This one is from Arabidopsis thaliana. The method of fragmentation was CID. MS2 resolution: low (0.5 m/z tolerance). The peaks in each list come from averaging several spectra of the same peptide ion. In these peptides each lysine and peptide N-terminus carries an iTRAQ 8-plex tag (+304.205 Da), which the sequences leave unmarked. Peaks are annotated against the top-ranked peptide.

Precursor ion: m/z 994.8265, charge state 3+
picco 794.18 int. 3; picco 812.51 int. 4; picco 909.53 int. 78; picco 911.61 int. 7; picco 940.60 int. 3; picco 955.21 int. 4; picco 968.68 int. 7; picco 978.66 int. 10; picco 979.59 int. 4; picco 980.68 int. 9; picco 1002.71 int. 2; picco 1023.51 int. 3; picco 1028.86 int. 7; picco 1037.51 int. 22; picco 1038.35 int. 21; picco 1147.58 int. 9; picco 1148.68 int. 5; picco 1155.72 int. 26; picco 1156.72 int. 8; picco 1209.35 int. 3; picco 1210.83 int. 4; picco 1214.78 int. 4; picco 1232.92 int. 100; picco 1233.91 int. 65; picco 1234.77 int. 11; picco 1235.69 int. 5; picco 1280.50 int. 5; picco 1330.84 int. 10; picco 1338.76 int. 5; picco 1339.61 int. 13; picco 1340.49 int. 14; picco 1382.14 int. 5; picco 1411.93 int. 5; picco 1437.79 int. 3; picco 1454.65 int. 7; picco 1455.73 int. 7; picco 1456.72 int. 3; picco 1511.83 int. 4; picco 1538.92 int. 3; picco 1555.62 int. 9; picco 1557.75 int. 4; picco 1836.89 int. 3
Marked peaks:
812.51 y6
909.53 y7
1002.71 b7
1037.51 b16 2+
1147.58 y9
1148.68 y9 isotope
1232.92 y21 2+
1280.50 b9
1437.79 y12-NH3
1454.65 y12
1455.73 y12 isotope
Top hit: VDPVTGEMFTFGYSHTPPYLTYR (strong, 90%)
Theoretical neutral mass: 2981.4576 Da | Source protein: Carotenoid 9,10(9',10')-cleavage dioxygenase 1 (CCD1, O65572) | Order taken from the database: V1-D2, P3-E7, M8-F9, T10-F11, G12-S14, H15-T16, P18-R23